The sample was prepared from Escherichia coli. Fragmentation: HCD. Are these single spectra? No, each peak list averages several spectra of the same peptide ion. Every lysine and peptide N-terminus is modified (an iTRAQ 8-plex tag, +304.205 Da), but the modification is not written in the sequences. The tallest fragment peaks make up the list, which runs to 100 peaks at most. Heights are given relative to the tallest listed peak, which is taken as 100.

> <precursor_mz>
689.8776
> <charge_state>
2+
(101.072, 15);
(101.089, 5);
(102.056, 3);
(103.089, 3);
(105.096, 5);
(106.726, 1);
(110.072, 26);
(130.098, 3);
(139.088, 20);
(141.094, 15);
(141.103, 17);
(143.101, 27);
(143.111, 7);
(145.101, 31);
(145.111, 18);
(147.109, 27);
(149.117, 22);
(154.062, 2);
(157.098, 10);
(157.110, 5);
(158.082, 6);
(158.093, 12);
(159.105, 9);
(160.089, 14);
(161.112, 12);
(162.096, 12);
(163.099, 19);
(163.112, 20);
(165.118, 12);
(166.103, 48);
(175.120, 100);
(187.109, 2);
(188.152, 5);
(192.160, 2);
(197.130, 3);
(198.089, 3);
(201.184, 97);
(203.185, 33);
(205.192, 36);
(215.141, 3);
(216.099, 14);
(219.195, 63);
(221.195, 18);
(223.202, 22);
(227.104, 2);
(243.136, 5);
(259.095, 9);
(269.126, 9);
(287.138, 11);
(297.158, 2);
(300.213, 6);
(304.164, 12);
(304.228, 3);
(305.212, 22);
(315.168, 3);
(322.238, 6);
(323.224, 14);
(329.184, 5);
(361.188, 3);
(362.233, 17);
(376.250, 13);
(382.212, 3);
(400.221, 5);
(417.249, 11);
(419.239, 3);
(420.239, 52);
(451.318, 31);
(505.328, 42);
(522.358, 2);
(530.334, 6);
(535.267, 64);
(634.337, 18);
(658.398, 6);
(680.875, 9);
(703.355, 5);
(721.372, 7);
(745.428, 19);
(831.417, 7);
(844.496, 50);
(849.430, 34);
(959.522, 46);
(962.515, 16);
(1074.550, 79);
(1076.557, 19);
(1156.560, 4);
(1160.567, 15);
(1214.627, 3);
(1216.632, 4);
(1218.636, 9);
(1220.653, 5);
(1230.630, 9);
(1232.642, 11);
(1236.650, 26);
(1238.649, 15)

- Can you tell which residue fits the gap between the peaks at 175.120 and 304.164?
  It works out to 129.044, which fits glutamate (E) (residue mass 129.043).

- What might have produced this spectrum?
  - DDVSQIIER, confident

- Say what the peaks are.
  101.072 (imm. Q) | 102.056 (imm. E) | 157.110 (y1-H2O) | 158.093 (y1-NH3) | 175.120 (y1) | 287.138 (y2-NH3) | 297.158 (internal VSQ-H2O) | 304.164 (y2) | 305.212 (tag ion) | 315.168 (internal VSQ) | 329.184 (internal SQI) | 400.221 (y3-NH3) | 417.249 (y3) | 420.239 (b1) | 530.334 (y4) | 535.267 (b2) | 634.337 (b3) | 658.398 (y5) | 680.875 (precursor-H2O++) | 703.355 (b4-H2O) | 721.372 (b4) | 745.428 (y6) | 831.417 (b5-H2O) | 844.496 (y7) | 849.430 (b5) | 959.522 (y8) | 962.515 (b6)

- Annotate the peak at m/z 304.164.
  That peak, m/z 304.164, is y2: the last 2 residues (ER), charge 1+.

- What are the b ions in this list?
  b1, b2, b3, b4, b5 and b6.